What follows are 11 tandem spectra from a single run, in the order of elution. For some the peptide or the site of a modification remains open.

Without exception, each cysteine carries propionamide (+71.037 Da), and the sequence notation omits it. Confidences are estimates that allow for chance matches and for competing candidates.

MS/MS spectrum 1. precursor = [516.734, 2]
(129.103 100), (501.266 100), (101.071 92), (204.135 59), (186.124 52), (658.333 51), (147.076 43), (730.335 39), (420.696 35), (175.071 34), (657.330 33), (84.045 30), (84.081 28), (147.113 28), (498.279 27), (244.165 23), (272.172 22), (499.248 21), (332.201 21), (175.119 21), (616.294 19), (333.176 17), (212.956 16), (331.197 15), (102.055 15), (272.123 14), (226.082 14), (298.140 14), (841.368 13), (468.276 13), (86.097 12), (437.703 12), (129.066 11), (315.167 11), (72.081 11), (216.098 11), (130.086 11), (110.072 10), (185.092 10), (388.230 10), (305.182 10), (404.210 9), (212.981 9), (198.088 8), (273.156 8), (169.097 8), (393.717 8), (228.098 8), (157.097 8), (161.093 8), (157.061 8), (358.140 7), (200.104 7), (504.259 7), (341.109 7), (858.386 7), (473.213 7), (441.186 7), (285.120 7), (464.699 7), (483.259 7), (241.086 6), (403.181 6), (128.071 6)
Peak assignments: 147.113 (y1 +K), 204.135 (y2 +G), 333.176 (y3 +E), 404.210 (y4 +A), 501.266 (y5 +P), 616.294 (y6 +D), 730.335 (y7 +N), 858.386 (y8 +Q), 473.213 (y9++ +S), 175.071 (b2 +SS), 129.103 (y1-H2O), 130.086 (y1-NH3), 186.124 (y2-H2O), 315.167 (y3-H2O), 483.259 (y5-H2O), 841.368 (y8-NH3), 420.696 (y8-H2O++), 464.699 (y9-NH3++), 157.061 (b2-H2O), 285.120 (b3-H2O), 147.076 (a2), 298.140 (int. PAE), 84.045 (Imm-E-H2O), 84.081 (Imm-K-NH3), 101.071 (Imm-Q), 102.055 (Imm-E)
Leading candidate: SSQNDPAEGK
Estimated probability: 99%
Bonds covered: 9 of 9 | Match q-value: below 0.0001 | Protein's organism: Bos taurus

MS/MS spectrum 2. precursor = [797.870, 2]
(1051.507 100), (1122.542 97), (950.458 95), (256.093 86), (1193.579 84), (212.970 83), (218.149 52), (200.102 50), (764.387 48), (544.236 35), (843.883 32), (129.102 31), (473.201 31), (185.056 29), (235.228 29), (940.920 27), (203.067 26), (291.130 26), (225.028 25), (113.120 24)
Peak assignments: 218.149 (y2 +AK), 764.387 (y7), 950.458 (y9 +GE), 1051.507 (y10 +T), 1122.542 (y11 +A), 1193.579 (y12 +A), 203.067 (b2 +DS), 473.201 (b5 +AQA), 544.236 (b6 +A), 129.102 (y1-H2O), 185.056 (b2-H2O), 256.093 (b3-H2O), 200.102 (int. AQ)
Leading candidate: DSAQAATGECTATVAK
Estimated probability: 90%
Bonds covered: 7 of 15 | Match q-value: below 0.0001 | Protein's organism: Bos taurus

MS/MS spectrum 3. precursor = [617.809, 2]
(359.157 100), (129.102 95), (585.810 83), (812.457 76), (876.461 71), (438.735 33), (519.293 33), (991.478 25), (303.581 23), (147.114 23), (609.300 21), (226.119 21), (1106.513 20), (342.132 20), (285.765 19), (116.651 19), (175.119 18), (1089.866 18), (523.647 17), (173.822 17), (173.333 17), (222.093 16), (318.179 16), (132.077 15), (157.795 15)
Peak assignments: 175.119 (y1 +R), 519.293 (y5), 876.461 (y8 +PM(ox)L), 438.735 (y8++), 1106.513 (y10 +DD), 359.157 (b3 +KDD), 226.119 (b2-H2O), 342.132 (b3-NH3), 585.810 (precursor-CH4SO++), 609.300 (precursor-NH3++)
Leading candidate: KDDPM(ox)LLSSGR
Estimated probability: 99%
Bonds covered: 4 of 10 | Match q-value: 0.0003 | Protein's organism: Bos taurus

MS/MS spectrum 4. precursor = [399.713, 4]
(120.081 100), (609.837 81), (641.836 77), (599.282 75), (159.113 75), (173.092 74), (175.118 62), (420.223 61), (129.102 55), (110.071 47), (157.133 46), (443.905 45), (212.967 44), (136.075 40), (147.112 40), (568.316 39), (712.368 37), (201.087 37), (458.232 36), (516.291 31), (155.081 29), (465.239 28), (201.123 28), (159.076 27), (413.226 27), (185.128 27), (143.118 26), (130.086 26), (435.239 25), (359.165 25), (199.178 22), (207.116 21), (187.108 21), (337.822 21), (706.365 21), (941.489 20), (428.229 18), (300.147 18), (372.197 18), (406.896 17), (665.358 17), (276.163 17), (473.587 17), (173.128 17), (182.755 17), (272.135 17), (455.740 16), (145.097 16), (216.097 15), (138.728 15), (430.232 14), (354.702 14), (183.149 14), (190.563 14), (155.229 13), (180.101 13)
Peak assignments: 175.118 (y1 +R), 276.163 (y2 +T), 413.226 (y3 +H), 207.116 (y3++), 599.282 (y5 +GE), 300.147 (y5++), 712.368 (y6 +L), 568.316 (y10++), 641.836 (y11++ +M(ox)), 428.229 (y11+++), 706.365 (y12++ +E), 185.128 (b2 +IA), 609.837 (y11-CH4SO++), 157.133 (a2), 110.071 (Imm-H)
Leading candidate: IAEM(ox)GRPILGEHTR
Estimated probability: 99%
Bonds covered: 8 of 13 | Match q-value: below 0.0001

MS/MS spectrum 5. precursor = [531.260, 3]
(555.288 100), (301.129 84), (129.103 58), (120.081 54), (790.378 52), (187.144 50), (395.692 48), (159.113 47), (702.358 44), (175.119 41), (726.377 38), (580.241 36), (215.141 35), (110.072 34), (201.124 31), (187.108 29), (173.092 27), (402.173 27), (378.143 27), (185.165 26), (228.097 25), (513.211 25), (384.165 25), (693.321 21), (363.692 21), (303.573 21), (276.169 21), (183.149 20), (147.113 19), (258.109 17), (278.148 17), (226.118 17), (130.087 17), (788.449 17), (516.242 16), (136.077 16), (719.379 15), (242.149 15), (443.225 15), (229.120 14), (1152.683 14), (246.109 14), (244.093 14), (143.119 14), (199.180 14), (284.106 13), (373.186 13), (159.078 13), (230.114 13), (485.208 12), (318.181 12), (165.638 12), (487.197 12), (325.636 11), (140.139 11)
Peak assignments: 175.119 (y1 +R), 580.241 (y4 +M(ox)EE), 693.321 (y5 +L), 790.378 (y6 +P), 395.692 (y6++), 187.108 (b2 +SV), 516.242 (y4-CH4SO), 726.377 (y6-CH4SO), 363.692 (y6-CH4SO++), 443.225 (y7-H2O++), 159.113 (a2)
Leading candidate: SVQESGTLPLM(ox)EER
Estimated probability: 90%
Bonds covered: 5 of 13 | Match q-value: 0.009 | Protein's organism: Bos taurus

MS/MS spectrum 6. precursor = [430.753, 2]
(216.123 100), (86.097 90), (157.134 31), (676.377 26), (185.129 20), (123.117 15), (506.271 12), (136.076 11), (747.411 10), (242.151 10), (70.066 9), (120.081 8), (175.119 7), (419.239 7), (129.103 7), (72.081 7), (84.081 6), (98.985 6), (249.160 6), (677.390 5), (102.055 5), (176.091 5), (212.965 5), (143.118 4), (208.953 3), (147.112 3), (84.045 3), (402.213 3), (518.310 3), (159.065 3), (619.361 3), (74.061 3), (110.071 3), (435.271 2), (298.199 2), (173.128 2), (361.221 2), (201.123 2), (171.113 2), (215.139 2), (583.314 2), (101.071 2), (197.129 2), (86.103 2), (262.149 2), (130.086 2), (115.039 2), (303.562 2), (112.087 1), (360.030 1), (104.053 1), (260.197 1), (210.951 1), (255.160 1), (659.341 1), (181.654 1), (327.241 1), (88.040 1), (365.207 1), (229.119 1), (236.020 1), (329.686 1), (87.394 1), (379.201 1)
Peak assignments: 175.119 (y1 +R), 419.239 (y3 +PF), 506.271 (y4 +S), 619.361 (y5 +L), 676.377 (y6 +G), 747.411 (y7 +A), 185.129 (b2 +LA), 242.151 (b3 +G), 402.213 (y3-NH3), 659.341 (y6-NH3), 329.686 (y6-H2O++), 365.207 (y7-H2O++), 157.134 (a2), 143.118 (int. GL-CO), 171.113 (int. GL), 173.128 (int. LS-CO), 201.123 (int. LS), 70.066 (Imm-P), 86.097 (Imm-L/I), 112.087 (Imm-R-NH3), 120.081 (Imm-F)
Leading candidate: LAGLSPFR
Estimated probability: 99%
Bonds covered: 6 of 7 | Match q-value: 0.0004 | Protein's organism: Bos taurus

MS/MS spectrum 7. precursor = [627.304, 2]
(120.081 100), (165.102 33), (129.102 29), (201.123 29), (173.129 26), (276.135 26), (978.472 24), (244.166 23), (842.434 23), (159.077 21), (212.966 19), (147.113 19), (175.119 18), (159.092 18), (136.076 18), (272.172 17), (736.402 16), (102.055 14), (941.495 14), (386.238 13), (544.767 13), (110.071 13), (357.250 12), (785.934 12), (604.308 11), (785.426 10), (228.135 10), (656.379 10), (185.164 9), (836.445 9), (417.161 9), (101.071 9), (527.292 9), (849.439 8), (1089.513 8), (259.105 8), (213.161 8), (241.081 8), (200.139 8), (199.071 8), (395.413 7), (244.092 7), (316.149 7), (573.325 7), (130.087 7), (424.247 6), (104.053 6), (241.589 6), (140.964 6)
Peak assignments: 147.113 (y1 +K), 244.166 (y2 +P), 357.250 (y3 +L), 573.325 (y5 +SE), 849.439 (y7 +EF), 978.472 (y8 +E), 276.135 (b2 +FQ), 129.102 (y1-H2O), 130.087 (y1-NH3), 1089.513 (y9-NH3), 544.767 (y9-H2O++), 259.105 (b2-NH3), 101.071 (Imm-Q), 102.055 (Imm-E), 120.081 (Imm-F)
Leading candidate: FQEEFSELPK
Estimated probability: 99%
Bonds covered: 6 of 9 | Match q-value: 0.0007 | Protein's organism: Bos taurus

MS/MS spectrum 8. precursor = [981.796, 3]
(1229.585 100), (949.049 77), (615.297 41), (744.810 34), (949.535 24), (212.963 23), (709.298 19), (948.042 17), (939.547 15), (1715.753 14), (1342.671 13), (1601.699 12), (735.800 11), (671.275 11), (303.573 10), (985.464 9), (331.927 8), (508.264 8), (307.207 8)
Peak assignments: 1229.585 (y9), 615.297 (y9++), 1342.671 (y10 +L), 709.298 (b12++), 744.810 (b13++ +A), 1601.699 (b14 +L), 735.800 (b13-H2O++)
Leading candidate: FPTLEHCCTGGEALLPEEQEQWKR
Estimated probability: 60%

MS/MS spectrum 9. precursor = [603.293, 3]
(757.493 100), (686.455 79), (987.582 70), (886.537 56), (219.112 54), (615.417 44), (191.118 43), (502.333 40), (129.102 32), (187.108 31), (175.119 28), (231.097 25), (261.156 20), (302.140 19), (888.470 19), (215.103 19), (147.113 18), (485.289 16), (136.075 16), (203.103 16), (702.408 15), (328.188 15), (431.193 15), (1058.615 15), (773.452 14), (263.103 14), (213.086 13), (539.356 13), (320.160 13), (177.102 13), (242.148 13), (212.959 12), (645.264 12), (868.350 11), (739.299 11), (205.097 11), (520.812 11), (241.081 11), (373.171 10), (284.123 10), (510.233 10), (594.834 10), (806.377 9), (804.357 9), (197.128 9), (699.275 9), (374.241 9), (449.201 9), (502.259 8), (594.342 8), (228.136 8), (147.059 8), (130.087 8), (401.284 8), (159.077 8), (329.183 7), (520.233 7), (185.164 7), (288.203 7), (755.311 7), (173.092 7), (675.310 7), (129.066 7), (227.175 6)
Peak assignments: 147.113 (y1 +K), 261.156 (y2 +N), 374.241 (y3 +L), 702.408 (y6 +TNI), 773.452 (y7 +A), 888.470 (y8 +D), 242.148 (b2 +QL), 645.264 (b5 +CDN), 129.102 (y1-H2O), 130.087 (y1-NH3), 699.275 (b6-NH3), 755.311 (b7-H2O)
Leading candidate: QLCDNAGFDATNILNK
Estimated probability: 90%
Bonds covered: 8 of 15 | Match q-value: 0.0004 | Protein's organism: Bos taurus
Looks chimeric with: FATEAAITILR/2 at m/z 603.35, with 175.119 (y1), 219.112 (b2), 288.203 (y2), 320.160 (b3), 401.284 (y3), 449.201 (b4), 502.333 (y4), 615.417 (y5), 686.455 (y6), 757.493 (y7), 886.537 (y8), 987.582 (y9), 1058.615 (y10)

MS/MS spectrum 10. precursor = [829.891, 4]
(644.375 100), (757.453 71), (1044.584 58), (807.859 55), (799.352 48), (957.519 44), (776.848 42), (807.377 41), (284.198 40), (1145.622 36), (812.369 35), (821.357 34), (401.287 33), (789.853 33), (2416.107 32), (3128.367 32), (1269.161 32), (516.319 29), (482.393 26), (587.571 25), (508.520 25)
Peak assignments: 401.287 (y3 +IIR), 516.319 (y4 +D), 644.375 (y5 +Q), 757.453 (y6 +I), 957.519 (y8 +EA), 1044.584 (y9 +S), 1145.622 (y10 +T), 284.198 (b3 +AVL), 3128.367 (y29-H2O)
Leading candidate: AVLASM(ox)DNENM(ox)HTPDIGGQGTTSEAIQDIIR
Estimated probability: 90%
Bonds covered: 8 of 30 | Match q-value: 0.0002 | Protein's organism: Bos taurus

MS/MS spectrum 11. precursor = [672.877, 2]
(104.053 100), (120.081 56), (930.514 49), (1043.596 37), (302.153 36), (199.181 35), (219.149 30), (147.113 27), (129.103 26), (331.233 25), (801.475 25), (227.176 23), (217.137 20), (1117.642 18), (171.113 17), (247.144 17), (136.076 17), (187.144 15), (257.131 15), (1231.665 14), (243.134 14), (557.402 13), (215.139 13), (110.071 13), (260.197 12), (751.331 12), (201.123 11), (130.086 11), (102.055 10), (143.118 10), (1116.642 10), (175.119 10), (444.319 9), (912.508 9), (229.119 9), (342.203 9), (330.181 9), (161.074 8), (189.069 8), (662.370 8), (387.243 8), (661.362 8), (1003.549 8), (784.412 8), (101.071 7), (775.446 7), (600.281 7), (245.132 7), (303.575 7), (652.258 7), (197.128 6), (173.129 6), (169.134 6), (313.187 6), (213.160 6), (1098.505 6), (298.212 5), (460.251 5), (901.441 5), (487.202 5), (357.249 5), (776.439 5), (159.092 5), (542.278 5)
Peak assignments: 147.113 (y1 +K), 260.197 (y2 +L), 331.233 (y3 +A), 444.319 (y4 +L), 557.402 (y5 +L), 801.475 (y7 +ED), 930.514 (y8 +E), 1043.596 (y9 +L), 1231.665 (y11 +GM), 171.113 (b2 +LG), 302.153 (b3 +M), 901.441 (b8), 129.103 (y1-H2O), 130.086 (y1-NH3), 912.508 (y8-H2O), 143.118 (a2), 161.074 (int. GM-CO), 189.069 (int. GM), 199.181 (int. LL-CO), 201.123 (int. DL-CO), 215.139 (int. LE-CO), 217.137 (int. ML-CO), 227.176 (int. LL), 229.119 (int. DL), 243.134 (int. LE), 245.132 (int. ML), 298.212 (int. LLA), 342.203 (int. DLL), 487.202 (int. LEED), 102.055 (Imm-E), 104.053 (Imm-M)
Leading candidate: LGMLEEDLLALK
Estimated probability: 99%
Bonds covered: 10 of 11 | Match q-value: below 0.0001 | Protein's organism: Bos taurus

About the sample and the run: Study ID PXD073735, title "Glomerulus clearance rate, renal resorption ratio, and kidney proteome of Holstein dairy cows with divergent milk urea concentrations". Material from Bos taurus was analysed. Sample details: strain: German Holstein; material: kidney cortex and medulla; medium: total mixed ration, 15% crude protein. The proteins underwent trypsin digestion. Mass spectrometer used: Q Exactive HF.